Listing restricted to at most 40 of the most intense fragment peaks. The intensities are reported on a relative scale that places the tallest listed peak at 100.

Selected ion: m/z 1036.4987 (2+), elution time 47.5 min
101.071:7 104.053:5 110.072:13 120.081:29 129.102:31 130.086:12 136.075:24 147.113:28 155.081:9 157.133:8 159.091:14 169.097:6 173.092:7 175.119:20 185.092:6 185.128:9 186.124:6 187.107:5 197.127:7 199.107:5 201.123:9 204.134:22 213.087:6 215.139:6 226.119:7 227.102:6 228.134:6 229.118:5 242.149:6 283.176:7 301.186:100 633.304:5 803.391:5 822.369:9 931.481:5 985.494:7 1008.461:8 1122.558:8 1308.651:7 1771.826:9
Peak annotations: y1 (147.113), y2 (204.134), y3 (301.186), y11 (985.494), y12 (1122.558), y1-H2O (129.102), y1-NH3 (130.086), y2-H2O (186.124), y2-NH3 (187.107), y3-H2O (283.176), int(PG) (155.081), int(VP) (197.127), int(LD-CO) (201.123), int(GGL) (228.134), int(LD) (229.118), M immonium (104.053), H immonium (110.072), F immonium (120.081), W immonium (159.091)
Peptide candidates:
* MSAFDVIWHGEGGLDGVPGK (prob. 0.90)
Chemical formula: C93H138N24O28S
Matched intensity: 65%
Protein: phosphoribosylaminoimidazolesuccinocarboxamide synthase (PCOR1329_LOCUS62623, A0ABN9W398)
Residues: 61-80
Measured neutral mass: 2070.983 Da

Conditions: Species of origin: Prorocentrum donghaiense. Recorded for this sample: material: cells (field phytoplankton); setting: coastal sea, dinoflagellate bloom area; extract: tryptic peptides, high-pH reversed-phase fraction. Digest: trypsin. Acquired on Q Exactive HF with HCD.